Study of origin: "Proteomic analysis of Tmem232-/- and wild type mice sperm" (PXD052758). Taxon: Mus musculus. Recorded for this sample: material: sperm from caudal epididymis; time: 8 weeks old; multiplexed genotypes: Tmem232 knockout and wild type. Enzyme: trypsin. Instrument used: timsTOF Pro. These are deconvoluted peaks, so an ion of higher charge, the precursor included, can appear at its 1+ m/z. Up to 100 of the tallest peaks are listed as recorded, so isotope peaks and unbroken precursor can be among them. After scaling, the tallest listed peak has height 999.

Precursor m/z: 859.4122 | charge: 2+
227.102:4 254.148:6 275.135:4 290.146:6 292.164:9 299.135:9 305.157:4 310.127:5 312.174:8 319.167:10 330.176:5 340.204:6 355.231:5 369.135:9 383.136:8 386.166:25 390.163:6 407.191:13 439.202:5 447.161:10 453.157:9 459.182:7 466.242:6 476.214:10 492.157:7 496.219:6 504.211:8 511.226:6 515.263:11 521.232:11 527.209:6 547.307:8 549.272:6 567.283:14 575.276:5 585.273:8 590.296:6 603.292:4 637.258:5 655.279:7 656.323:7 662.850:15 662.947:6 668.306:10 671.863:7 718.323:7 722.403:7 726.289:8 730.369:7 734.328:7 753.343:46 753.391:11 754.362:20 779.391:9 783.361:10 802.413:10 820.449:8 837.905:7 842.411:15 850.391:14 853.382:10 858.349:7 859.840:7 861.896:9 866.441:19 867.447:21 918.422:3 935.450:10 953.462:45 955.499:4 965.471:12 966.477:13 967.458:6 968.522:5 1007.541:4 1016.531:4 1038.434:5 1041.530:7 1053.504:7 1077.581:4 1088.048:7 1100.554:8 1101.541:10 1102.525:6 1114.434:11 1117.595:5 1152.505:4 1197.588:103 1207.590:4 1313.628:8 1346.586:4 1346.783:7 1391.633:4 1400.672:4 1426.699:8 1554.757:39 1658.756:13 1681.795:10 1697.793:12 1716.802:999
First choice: YKDNPFSLGETFGSR
Est. probability: 0.99
Other possibilities: none found
Formula: C77H112N20O25
Calculated monoisotopic mass: 1716.8107 Da
Mass error: -0.5 ppm
Share of listed intensity explained: 20%
Cleavages seen: 10 of 14
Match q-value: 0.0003
Species: Mus musculus
Stretches of unproven order: P5-F6, G9-E10, G13-R15
Matched peaks: 275.135 -> b2-17, 292.164 -> b2, 319.167 -> y3, 390.163 -> b3-17, 407.191 -> b3, 466.242 -> y4, 504.211 -> b4-17, 521.232 -> b4, 549.272 -> y5-18, 567.283 -> y5, 590.296 -> y11-18(2+), 656.323 -> y12(2+), 753.343 -> y7, 850.391 -> parent-18(2+), 866.441 -> y8, 935.450 -> y9-18, 953.462 -> y9, 965.471 -> b8, 966.477 -> b8 13C, 1197.588 -> y11, 1554.757 -> y14